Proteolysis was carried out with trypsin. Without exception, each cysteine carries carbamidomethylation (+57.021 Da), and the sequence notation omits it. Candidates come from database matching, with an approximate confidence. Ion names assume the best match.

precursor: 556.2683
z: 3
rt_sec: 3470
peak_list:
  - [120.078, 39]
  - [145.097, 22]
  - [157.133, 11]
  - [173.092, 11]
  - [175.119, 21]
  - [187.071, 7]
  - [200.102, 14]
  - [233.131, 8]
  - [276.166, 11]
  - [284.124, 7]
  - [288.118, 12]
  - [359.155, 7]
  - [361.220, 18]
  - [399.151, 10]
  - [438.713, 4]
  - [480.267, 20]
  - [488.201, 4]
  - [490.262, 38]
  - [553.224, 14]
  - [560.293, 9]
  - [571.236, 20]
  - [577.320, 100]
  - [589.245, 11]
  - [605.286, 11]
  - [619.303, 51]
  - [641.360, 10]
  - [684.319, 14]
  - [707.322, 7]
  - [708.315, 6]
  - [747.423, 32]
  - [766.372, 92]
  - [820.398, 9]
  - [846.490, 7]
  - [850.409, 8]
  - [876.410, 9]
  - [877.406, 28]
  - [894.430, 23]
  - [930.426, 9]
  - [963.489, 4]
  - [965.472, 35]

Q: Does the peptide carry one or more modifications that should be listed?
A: Nope.

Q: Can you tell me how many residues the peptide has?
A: Number of residues: 15.

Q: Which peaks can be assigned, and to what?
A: {"y1 +R": 175.119, "y3 +SV": 361.220, "y4 +E": 490.262, "y5 +E": 619.303, "y6 +F": 766.372, "y7 +Q": 894.430, "y8 +A": 965.472, "b2 +TA": 173.092, "b3 +D": 288.118, "b4 +A": 359.155, "b5 +E": 488.201, "b6 +T": 589.245, "y7-H2O": 876.410, "y7-NH3": 877.406, "y7-H2O 2+": 438.713, "b6-H2O": 571.236, "b7-H2O": 684.319, "a2": 145.097, "int AD": 187.071, "int AQ": 200.102}

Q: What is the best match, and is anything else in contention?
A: TADAETIAQFEESVR (confidence 99%)
Further peaks fit a co-eluting peptide: M[Oxidation]LGNFQLVGIPPAHR (3+, m/z 555.97): y4 480.267, y5 577.320, b6 707.322, y7 747.423, b7 820.398, y8 846.490